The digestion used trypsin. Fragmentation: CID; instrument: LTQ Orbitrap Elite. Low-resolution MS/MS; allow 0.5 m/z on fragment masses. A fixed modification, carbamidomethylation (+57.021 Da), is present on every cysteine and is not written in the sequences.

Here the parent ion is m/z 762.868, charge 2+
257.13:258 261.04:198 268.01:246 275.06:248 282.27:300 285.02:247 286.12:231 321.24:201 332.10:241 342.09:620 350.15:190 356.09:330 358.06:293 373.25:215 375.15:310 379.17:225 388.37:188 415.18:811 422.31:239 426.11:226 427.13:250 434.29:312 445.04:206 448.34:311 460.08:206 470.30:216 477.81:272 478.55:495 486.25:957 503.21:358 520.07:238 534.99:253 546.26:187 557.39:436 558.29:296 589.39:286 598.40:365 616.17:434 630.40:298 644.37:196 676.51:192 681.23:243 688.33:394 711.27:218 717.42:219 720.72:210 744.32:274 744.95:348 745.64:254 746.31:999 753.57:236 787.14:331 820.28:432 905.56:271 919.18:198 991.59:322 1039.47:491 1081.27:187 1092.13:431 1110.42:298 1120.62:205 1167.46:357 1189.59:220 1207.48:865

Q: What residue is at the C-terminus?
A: Residue: lysine (K).

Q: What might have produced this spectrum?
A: FGISEGM[+15.9949]VMAAGPGGK
Estimated confidence: confident

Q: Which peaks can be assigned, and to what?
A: 261.04 -> y3; 358.06 -> y4; 415.18 -> y5; 486.25 -> y6; 557.39 -> y7; 688.33 -> y8; 991.59 -> y11; 1120.62 -> y12; 1207.48 -> y13; 1039.47 -> b10; 1110.42 -> b11; 1167.46 -> b12

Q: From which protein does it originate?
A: Methionine--tRNA ligase (metG, Q8X7E7), residues 644 to 659.

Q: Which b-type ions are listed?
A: b10, b11 and b12.

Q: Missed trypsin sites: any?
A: No site was missed.

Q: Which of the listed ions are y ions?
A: y3, y4, y5, y6, y7, y8, y11, y12 and y13.